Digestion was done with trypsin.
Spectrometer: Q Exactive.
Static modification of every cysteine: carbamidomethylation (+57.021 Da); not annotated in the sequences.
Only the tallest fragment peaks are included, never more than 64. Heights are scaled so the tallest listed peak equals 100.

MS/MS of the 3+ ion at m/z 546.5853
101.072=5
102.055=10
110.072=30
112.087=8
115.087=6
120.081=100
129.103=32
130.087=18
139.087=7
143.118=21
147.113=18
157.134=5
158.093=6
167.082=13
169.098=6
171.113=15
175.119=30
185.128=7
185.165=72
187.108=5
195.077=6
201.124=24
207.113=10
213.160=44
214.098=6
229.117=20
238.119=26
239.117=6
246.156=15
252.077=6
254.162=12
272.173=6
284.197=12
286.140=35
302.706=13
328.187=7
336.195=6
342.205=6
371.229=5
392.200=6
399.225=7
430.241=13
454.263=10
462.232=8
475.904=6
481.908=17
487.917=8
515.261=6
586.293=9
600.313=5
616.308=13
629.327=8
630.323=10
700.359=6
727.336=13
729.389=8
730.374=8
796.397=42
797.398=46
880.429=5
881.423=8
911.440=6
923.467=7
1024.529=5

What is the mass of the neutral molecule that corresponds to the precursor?
By the relation M = (m/z − 1.00728) × 3, M is 1636.734 Da.

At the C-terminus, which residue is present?
Arginine, symbol R.

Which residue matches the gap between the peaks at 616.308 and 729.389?
The separation is 113.081, consistent with leucine or isoleucine (L/I) at residue mass 113.084.

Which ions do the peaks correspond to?
* 175.119 = y_1
* 430.241 = y_4
* 616.308 = y_6
* 729.389 = y_7
* 923.467 = y_9
* 158.093 = y_1-NH3
* 207.113 = y_4-NH3²⁺
* 167.082 = b_2-H3PO4
* 238.119 = b_3-H3PO4
* 102.055 = immonium E
* 110.072 = immonium H
* 112.087 = immonium R-NH3

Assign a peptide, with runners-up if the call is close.
1. S[Phospho]PAELHGHLGEPASR (prob. 99%)

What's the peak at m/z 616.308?
The ion y_6 accounts for m/z 616.308: the last 6 residues (GEPASR), charge 1+.